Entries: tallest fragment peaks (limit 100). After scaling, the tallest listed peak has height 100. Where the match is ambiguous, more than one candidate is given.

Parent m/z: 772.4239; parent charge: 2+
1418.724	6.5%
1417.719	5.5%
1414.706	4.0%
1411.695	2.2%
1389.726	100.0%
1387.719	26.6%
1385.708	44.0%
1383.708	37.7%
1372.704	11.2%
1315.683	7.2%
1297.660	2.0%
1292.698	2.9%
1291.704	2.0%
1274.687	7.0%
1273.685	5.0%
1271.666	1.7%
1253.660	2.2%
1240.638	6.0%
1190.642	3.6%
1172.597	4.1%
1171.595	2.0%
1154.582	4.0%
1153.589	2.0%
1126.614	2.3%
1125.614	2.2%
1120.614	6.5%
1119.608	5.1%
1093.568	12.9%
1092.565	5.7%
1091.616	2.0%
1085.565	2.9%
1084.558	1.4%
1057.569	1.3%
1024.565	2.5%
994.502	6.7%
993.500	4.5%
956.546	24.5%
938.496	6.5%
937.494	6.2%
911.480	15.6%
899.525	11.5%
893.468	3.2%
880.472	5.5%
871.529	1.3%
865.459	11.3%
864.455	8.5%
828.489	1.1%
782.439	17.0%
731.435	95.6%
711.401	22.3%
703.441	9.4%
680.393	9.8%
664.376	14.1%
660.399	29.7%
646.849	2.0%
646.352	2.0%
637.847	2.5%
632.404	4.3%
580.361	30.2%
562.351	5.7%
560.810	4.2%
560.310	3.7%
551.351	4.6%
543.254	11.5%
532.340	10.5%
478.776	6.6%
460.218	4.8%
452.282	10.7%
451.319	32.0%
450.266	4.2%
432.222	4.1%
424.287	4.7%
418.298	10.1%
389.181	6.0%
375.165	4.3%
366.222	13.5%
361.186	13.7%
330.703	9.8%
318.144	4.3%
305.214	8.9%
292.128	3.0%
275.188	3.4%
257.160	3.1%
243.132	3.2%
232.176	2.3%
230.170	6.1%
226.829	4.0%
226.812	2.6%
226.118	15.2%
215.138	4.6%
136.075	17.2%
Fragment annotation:
m/z 664.376: y6
m/z 864.455: y8
m/z 993.500: y9
m/z 1092.565: y10
m/z 452.282: b1
m/z 551.351: b2
m/z 680.393: b3
m/z 880.472: b5
m/z 937.494: b6
m/z 1084.558: b7
m/z 1171.595: b8
m/z 257.160: y2-NH3
m/z 1153.589: b8-H2O
m/z 424.287: a1
m/z 305.214: whole tag
m/z 938.496: b6 13C
ID: [TMTpro]-FVEAEGFSVVR
Confidence in the match: 90%
Alternative assignments: -
Modifications: a TMTpro tag on the N-terminus; Chemical formula: C65[13C]7H111N15[15N]2O20; Explained intensity: 11%; Bonds covered: 7 of 10; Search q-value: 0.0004; Observed mass: 1542.833 Da
Probable co-eluting peptide: [TMTpro]-LNQAPAGYATIEAMEK[TMTpro] (3+), giving y1 451.319, b2 532.340, y2 580.361, b3 660.399, y3 711.401, b4 731.435, y4 782.439, b5 828.489, b6 899.525, y5 911.480, b7 956.546, y6 1024.565, b8 1119.608, y7 1125.614, b9 1190.642

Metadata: Protease for the digest: trypsin. For these measurements the instrument was Orbitrap Fusion Lumos.